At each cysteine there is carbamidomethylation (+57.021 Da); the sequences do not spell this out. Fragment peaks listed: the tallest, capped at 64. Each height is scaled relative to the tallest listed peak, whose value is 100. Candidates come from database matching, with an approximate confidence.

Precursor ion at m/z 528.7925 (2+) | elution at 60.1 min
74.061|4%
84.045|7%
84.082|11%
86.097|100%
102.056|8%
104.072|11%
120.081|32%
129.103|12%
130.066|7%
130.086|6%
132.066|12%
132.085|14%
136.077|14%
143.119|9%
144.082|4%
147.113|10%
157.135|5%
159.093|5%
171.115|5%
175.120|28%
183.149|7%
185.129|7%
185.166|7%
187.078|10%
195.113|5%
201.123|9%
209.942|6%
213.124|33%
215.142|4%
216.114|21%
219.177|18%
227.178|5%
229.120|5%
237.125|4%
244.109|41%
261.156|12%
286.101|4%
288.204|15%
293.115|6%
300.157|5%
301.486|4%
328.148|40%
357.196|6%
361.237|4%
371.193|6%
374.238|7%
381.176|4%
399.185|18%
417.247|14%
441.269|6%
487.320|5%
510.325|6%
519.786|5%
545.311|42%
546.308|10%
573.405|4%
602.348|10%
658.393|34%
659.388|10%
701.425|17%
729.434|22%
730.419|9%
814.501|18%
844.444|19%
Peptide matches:
- (+27.99)-LADALQELR [90%]
Elemental formula: C45H77N13O16
Calculated mass: 1055.5611 Da
Source protein: Prelamin-A/C (LMNA, P02545)
Taxon: Homo sapiens
Observed mass: 1055.570 Da
Peaks accounted for:
  84.045 imm E-H2O
  86.097 imm L/I
  102.056 imm E
  175.120 y1
  185.129 a2
  195.113 b2-H2O
  213.124 b2
  288.204 y2
  300.157 a3
  328.148 b3
  371.193 a4
  381.176 b4-H2O
  399.185 b4
  417.247 y3
  519.786 p-H2O²⁺
  545.311 y4
  658.393 y5
  729.434 y6
  844.444 y7

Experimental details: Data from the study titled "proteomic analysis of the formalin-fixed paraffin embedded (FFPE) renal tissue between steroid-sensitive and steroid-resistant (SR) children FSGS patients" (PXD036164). Sample organism: Homo sapiens. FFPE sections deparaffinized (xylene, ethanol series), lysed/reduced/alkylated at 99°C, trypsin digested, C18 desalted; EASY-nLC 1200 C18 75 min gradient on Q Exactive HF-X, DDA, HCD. For digestion, trypsin was used. Spectra were acquired by HCD fragmentation.